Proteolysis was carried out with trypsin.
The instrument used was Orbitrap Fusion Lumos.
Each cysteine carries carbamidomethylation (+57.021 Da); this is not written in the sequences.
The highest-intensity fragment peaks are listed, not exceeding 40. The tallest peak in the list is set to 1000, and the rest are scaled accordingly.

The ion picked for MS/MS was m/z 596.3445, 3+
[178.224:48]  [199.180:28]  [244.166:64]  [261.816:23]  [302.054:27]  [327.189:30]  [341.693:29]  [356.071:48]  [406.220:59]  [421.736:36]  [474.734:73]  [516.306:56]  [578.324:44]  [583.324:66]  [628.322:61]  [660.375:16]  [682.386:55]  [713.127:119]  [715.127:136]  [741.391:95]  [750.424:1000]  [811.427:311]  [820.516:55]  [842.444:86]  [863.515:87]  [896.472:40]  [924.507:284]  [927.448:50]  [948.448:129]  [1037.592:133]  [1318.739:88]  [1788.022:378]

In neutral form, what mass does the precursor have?
(m/z − 1.00728) × 3 = 1786.012 Da.

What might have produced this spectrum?
RTEPVVEILPHVIER
Reliability: 99%

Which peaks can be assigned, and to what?
327.189 y(5)++, 341.693 b(6)++, 406.220 b(7)++, 516.306 y(4), 583.324 b(5), 682.386 b(6), 750.424 y(6), 811.427 b(7), 863.515 y(7), 924.507 b(8), 1037.592 b(9)

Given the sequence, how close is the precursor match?
From the calculated m/z, 596.3440, an error of +0.9 ppm follows.

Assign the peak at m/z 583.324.
m/z 583.324 = b(5); the first 5 residues (RTEPV), charge 1+.